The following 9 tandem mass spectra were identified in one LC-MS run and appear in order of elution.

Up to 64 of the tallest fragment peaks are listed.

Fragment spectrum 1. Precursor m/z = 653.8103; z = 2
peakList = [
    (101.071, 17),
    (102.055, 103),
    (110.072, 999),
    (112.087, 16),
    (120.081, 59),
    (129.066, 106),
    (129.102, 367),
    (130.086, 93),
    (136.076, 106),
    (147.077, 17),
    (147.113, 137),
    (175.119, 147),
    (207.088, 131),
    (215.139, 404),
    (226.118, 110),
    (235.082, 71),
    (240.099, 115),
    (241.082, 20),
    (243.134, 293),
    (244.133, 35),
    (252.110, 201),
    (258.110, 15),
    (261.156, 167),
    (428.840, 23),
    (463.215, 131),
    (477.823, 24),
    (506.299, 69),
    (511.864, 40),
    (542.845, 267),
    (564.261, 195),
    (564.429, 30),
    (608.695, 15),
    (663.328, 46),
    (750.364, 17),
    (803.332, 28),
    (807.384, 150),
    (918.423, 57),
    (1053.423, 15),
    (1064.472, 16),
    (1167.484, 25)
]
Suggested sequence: LEEQGSVTSDNK
Confidence: 0.99
Elemental formula: C52H87N15O24; Monoisotopic mass: 1305.6048 Da; Backbone bonds with an ion: 8 of 11
Ion assignments:
y1	147.113
y2	261.156
y4	463.215
y5	564.261
y6	663.328
y7	750.364
y8	807.384
b2	243.134
y1-H2O	129.102
y1-NH3	130.086
y9-NH3	918.423
a2	215.139
Imm-Q	101.071
Imm-E	102.055

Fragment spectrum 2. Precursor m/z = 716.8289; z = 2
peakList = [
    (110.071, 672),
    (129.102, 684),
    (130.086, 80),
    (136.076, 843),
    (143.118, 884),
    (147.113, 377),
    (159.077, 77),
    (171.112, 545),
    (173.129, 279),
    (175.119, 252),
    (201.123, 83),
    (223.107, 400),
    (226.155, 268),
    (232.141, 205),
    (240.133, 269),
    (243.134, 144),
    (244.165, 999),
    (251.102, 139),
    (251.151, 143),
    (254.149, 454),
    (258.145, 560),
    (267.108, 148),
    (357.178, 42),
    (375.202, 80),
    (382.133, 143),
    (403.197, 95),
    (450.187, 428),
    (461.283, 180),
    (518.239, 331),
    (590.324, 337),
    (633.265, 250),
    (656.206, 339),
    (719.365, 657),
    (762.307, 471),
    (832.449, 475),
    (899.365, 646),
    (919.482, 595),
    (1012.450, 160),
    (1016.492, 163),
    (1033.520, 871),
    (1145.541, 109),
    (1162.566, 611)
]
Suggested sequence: GLSYLHEDC[Carbamidomethyl]NPK
Confidence: 0.99
Elemental formula: C61H93N17O21S; Monoisotopic mass: 1431.6453 Da; Backbone bonds with an ion: 9 of 11
Ion assignments:
y1	147.113
y2	244.165
y4	518.239
y5	633.265
y6	762.307
y7	899.365
y7++	450.187
y8	1012.450
b2	171.112
b3	258.145
y1-H2O	129.102
y1-NH3	130.086
y2-H2O	226.155
b3-H2O	240.133
b4-H2O	403.197
a2	143.118
internal-LS-CO	173.129
internal-LS	201.123
internal-SY-CO	223.107
internal-SY	251.102
internal-LH	251.151
internal-HE	267.108
internal-HED	382.133
Imm-H	110.071
Imm-Y	136.076
Likely also present: ASLENSLEETKGR/2 at m/z 717.36, with b2 159.077, y1 175.119, y2 232.141, y4 461.283, y5 590.324, y6 719.365, y7 832.449, y8 919.482, y9 1033.520, y10 1162.566

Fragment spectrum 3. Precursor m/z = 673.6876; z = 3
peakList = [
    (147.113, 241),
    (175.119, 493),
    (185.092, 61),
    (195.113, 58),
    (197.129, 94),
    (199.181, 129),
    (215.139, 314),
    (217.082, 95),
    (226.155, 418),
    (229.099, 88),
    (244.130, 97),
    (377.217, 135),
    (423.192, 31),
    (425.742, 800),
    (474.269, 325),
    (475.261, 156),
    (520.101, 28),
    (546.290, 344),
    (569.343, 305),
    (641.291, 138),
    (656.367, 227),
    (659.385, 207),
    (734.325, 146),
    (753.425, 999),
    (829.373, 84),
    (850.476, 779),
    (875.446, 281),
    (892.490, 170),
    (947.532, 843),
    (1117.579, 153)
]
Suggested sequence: [Acetyl]-ASSDKQTSPKPPPSPSPLR
Confidence: 0.90
Elemental formula: C87H143N25O30; Monoisotopic mass: 2018.0433 Da; Backbone bonds with an ion: 6 of 18
Ion assignments:
y1	175.119
y5	569.343
y6	656.367
y7	753.425
y7++	377.217
y8	850.476
y8++	425.742
y9	947.532
y9++	474.269
b6-H2O	641.291
b8-H2O	829.373
internal-SP	185.092
internal-PP	195.113
internal-PK	226.155
internal-DK	244.130

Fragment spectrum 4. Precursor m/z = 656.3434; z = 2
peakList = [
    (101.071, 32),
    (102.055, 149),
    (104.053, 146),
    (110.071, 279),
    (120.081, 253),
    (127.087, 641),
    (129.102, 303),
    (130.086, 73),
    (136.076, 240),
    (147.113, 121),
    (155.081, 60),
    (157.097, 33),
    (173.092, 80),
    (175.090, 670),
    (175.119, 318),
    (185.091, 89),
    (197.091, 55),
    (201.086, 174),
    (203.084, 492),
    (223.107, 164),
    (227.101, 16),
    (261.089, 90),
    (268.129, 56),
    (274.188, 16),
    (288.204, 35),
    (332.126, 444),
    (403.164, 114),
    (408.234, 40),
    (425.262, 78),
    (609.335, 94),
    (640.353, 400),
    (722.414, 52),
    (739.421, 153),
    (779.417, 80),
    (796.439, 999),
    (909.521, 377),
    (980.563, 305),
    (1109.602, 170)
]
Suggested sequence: AMEALGVSQHIR
Confidence: 0.99
Elemental formula: C55H94N18O17S; Monoisotopic mass: 1310.6765 Da; Backbone bonds with an ion: 9 of 11
Ion assignments:
y1	175.119
y2	288.204
y3	425.262
y5	640.353
y6	739.421
y7	796.439
y8	909.521
y9	980.563
y10	1109.602
b2	203.084
b3	332.126
b4	403.164
y3-NH3	408.234
y7-NH3	779.417
a2	175.090
internal-GV-CO	129.102
internal-GV	157.097
internal-EA-CO	173.092
internal-EA	201.086
internal-ME	261.089
Imm-Q	101.071
Imm-E	102.055
Imm-M	104.053
Imm-H	110.071

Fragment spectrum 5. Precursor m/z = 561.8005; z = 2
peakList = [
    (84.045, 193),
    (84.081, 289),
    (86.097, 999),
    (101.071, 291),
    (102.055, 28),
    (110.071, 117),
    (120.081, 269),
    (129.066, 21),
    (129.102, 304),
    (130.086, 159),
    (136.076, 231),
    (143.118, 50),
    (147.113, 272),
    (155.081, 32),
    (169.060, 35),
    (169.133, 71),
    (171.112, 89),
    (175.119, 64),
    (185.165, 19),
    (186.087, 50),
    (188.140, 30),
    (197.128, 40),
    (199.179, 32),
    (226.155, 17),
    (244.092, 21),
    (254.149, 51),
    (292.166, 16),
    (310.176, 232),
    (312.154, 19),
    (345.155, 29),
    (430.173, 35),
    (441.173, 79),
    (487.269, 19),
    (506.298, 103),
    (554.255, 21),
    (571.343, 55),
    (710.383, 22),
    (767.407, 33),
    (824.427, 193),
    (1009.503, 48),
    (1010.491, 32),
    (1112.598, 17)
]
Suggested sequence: LGQGGFGPVYK
Confidence: 0.99
Elemental formula: C53H79N13O14; Monoisotopic mass: 1121.5869 Da; Backbone bonds with an ion: 8 of 10
Ion assignments:
y1	147.113
y2	310.176
y4	506.298
y6	710.383
y7	767.407
y8	824.427
y10	1009.503
b2	171.112
y1-H2O	129.102
y1-NH3	130.086
y2-H2O	292.166
a2	143.118
internal-GP	155.081
internal-PV-CO	169.133
internal-GQ	186.087
internal-PV	197.128
internal-GPV	254.149
Imm-Q-NH3	84.045
Imm-K-NH3	84.081
Imm-L/I	86.097
Imm-Q	101.071
Imm-F	120.081
Imm-Y	136.076

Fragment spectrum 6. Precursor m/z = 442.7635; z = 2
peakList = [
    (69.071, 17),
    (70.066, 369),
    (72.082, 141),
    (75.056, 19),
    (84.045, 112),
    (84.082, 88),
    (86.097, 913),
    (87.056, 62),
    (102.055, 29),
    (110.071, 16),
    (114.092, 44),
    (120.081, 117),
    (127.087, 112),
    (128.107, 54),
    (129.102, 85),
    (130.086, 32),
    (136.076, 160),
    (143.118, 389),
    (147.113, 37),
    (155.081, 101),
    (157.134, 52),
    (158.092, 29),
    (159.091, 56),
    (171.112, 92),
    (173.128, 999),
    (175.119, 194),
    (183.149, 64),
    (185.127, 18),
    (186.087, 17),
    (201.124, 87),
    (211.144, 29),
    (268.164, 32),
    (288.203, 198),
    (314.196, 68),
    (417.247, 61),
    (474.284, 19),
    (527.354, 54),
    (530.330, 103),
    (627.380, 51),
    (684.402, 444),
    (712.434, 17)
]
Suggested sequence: SIGPLEIR
Confidence: 0.98
Elemental formula: C39H69N11O12; Monoisotopic mass: 883.5127 Da; Backbone bonds with an ion: 6 of 7
Ion assignments:
y1	175.119
y2	288.203
y3	417.247
y4	530.330
y5	627.380
y5++	314.196
y6	684.402
b2	201.124
y1-NH3	158.092
a2	173.128
internal-GP-CO	127.087
internal-IG-CO	143.118
internal-GP	155.081
internal-IG	171.112
internal-PL-CO	183.149
internal-PL	211.144
internal-IGP	268.164
Imm-P	70.066
Imm-E-H2O	84.045
Imm-L/I	86.097
Imm-E	102.055

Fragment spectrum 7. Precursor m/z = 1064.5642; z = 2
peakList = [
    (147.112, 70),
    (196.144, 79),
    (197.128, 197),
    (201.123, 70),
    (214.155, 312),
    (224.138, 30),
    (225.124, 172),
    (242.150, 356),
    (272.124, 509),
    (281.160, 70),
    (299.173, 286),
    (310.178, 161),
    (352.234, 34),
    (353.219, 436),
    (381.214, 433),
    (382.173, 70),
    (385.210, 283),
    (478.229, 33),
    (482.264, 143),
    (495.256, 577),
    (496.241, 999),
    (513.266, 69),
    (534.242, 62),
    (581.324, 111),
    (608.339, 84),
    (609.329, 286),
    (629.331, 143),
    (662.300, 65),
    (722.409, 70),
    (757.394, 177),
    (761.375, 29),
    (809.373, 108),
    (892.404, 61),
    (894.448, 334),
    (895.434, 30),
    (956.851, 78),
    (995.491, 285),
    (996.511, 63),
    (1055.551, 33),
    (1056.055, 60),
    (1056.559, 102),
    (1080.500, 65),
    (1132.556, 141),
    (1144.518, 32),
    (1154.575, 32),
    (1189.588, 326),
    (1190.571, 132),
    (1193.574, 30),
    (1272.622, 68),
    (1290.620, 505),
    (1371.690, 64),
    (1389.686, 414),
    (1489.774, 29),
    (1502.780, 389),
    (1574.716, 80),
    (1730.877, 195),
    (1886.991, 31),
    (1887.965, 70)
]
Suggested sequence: QLGVDILVTGHTHQFTAYK
Confidence: 0.99
Elemental formula: C97H150N26O28; Monoisotopic mass: 2127.1113 Da; Backbone bonds with an ion: 17 of 18
Ion assignments:
y1	147.112
y2	310.178
y3	381.214
y4	482.264
y5	629.331
y6	757.394
y7	894.448
y8	995.491
y9	1132.556
y10	1189.588
y11	1290.620
y12	1389.686
y13	1502.780
y15	1730.877
y17	1886.991
b2	242.150
b3	299.173
b5	513.266
y11-H2O	1272.622
y12-H2O	1371.690
b2-H2O	224.138
b2-NH3	225.124
b3-H2O	281.160
b5-H2O	495.256
b5-NH3	496.241
b6-H2O	608.339
b6-NH3	609.329
b7-NH3	722.409
a2	214.155
prec-H2O++	1055.551
prec-NH3++	1056.055
internal-VT	201.123
internal-GVD	272.124
internal-LGVD	385.210
prec-NH3++ M+1	1056.559

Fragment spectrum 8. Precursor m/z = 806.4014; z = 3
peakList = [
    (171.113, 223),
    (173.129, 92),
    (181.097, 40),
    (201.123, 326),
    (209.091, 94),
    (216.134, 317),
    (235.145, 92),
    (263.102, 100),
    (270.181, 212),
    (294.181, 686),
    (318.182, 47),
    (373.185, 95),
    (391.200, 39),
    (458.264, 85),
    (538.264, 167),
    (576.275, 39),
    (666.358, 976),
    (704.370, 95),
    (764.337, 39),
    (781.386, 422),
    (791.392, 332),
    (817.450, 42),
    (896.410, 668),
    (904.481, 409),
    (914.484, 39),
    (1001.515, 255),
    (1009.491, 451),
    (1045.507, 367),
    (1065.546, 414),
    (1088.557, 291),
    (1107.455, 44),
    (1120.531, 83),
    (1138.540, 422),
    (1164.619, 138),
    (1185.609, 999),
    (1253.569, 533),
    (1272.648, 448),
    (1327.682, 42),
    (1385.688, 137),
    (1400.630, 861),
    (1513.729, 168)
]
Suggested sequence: ISKEEFGLIFDELDDTRDFK
Confidence: 0.99
Elemental formula: C109H165N25O37; Monoisotopic mass: 2416.1798 Da; Backbone bonds with an ion: 12 of 19
Ion assignments:
y2	294.181
y5	666.358
y6	781.386
y6++	391.200
y7	896.410
y8	1009.491
y9	1138.540
y10	1253.569
y11	1400.630
y12	1513.729
b2	201.123
b4	458.264
b7	791.392
b8	904.481
b10	1164.619
y9-H2O	1120.531
a2	173.129
internal-GL	171.113
internal-SK	216.134
internal-FD	263.102
internal-FGL	318.182
internal-DTR	373.185

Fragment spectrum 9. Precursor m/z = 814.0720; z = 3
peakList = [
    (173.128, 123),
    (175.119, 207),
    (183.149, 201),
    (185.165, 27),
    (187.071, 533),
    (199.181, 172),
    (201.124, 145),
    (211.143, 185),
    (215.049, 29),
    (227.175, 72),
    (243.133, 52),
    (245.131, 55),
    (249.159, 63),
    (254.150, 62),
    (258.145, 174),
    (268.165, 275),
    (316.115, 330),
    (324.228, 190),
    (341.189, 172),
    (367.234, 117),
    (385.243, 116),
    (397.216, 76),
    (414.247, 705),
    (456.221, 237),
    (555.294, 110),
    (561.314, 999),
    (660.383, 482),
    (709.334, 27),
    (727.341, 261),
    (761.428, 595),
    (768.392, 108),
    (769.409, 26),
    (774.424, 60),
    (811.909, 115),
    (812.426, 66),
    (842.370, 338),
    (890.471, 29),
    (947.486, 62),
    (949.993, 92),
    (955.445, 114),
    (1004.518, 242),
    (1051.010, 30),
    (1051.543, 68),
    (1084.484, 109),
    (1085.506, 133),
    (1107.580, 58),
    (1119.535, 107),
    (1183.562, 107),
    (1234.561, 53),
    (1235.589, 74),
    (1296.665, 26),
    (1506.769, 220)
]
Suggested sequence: IATVLMYLSDVDDGGETVFPAAR
Confidence: 0.99
Elemental formula: C108H170N26O36S; Monoisotopic mass: 2439.1992 Da; Backbone bonds with an ion: 12 of 22
Ion assignments:
y1	175.119
y4	414.247
y5	561.314
y6	660.383
y7	761.428
y8	890.471
y9	947.486
y10	1004.518
y11	1119.535
y12	1234.561
b4	385.243
b10	1107.580
y4-NH3	397.216
b3-H2O	268.165
b4-H2O	367.234
b7-H2O	774.424
internal-TV-CO	173.128
internal-GE	187.071
internal-TV	201.124
internal-LM	245.131

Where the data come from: organism=Arabidopsis thaliana. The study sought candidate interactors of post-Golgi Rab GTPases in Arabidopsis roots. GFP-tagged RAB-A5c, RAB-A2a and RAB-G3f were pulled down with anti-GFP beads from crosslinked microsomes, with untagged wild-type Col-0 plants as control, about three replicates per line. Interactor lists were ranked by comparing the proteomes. Liquid-grown seedling roots treated with NAA; DTSSP crosslinking, microsome solubilisation in CHAPS, anti-GFP magnetic bead co-IP; short SDS-PAGE, in-gel trypsin digestion; C18 nanoLC 60 min gradient, Q Exactive HF, top-12 HCD. Recorded for this sample: strain: Col-0; material: roots; treatment: naphthyl acetic acid; dose: 5 µM; time: 3 days after treatment (17 days growth); medium: 0.3x Murashige and Skoog, 1% sucrose, liquid; extract: anti-GFP co-immunoprecipitation of crosslinked microsomes. Proteins were cut into peptides with trypsin.